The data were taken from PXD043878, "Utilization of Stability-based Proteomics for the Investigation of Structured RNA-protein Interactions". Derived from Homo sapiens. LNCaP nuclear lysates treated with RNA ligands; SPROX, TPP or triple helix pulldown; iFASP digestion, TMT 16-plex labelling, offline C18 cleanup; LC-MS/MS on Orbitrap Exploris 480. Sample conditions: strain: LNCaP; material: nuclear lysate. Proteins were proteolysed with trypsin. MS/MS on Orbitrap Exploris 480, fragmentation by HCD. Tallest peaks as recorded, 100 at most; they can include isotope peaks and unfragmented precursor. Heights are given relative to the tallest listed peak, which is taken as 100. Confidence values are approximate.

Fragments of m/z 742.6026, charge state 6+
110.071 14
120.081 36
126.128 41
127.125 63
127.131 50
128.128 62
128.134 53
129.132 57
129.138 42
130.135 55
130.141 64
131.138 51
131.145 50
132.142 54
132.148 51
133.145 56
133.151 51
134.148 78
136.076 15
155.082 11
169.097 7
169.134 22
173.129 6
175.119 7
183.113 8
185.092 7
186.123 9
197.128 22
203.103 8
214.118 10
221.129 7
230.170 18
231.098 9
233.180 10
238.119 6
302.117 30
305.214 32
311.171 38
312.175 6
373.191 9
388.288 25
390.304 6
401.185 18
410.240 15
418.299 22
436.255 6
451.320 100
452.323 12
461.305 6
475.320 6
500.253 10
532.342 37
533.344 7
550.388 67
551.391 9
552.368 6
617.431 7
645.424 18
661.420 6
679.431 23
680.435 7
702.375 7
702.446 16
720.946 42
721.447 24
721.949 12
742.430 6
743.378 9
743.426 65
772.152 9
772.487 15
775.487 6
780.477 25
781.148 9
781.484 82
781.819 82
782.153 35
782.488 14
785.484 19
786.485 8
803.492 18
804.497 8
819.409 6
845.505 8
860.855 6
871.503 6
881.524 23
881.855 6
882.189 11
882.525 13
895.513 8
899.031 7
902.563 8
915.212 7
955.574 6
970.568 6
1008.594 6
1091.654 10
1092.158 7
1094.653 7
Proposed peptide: [TMTpro]-IGGIGTVPVGRVETGVLK[TMTpro]PGM[Oxidation]VVTFAPVNVTTEVK[TMTpro]
Estimated confidence: firm
Also possible: none
Modifications: a TMTpro tag on the N-terminus, a TMTpro tag on K18, oxidation on M21 and a TMTpro tag on K35
Elemental formula: C183[13C]21H344N44[15N]6O56S
Calculated mass: 4449.5855 Da
Precursor mass error: -3.0 ppm
Bond coverage: 15 of 34
Observed mass: 4449.572 Da
Residues whose order the peaks leave open: P8-V16, P19-V30
Assigned peaks:
y1: 451.320
b18(3+): 781.484
b18(3+) isotope: 781.819
reporter: 134.148
y2: 550.388
reporter: 130.141
reporter: 127.125
reporter: 128.128
reporter: 129.132
reporter: 133.145
reporter: 130.135
reporter: 132.142
reporter: 128.134
reporter: 133.151
reporter: 132.148
reporter: 131.138
reporter: 127.131
reporter: 131.145
reporter: 129.138
reporter: 126.128
internal PVN: 311.171
b3: 532.342
F immonium: 120.081
b18(3+) 2nd isotope: 782.153
cleaved tag: 305.214
internal PGM[Oxidation]: 302.117
y4: 780.477
y3: 679.431
y5: 881.524
internal VP: 197.128
internal VP-CO: 169.134
b1: 418.299
b6-H2O: 785.484
internal PGM[Oxidation]V: 401.185
b6: 803.492
b4: 645.424
b5: 702.446
internal PVNV: 410.240
b18(3+) 3rd isotope: 782.488
y5 isotope: 882.525
y1 isotope: 452.323
internal PG: 155.082
internal VN: 214.118
internal PGM[Oxidation]VV: 500.253
y2 isotope: 551.391
internal VN-CO: 186.123
internal ET: 231.098
b6-H2O isotope: 786.485
b7: 902.563
internal TT: 203.103
b6 isotope: 804.497
internal TT-H2O: 185.092
b16(2+): 899.031
b3 isotope: 533.344
y3 isotope: 680.435
a4: 617.431
internal AP: 169.097
internal PVN isotope: 312.175
b17(2+): 955.574
y3-H2O: 661.420
a1: 390.304
b2: 475.320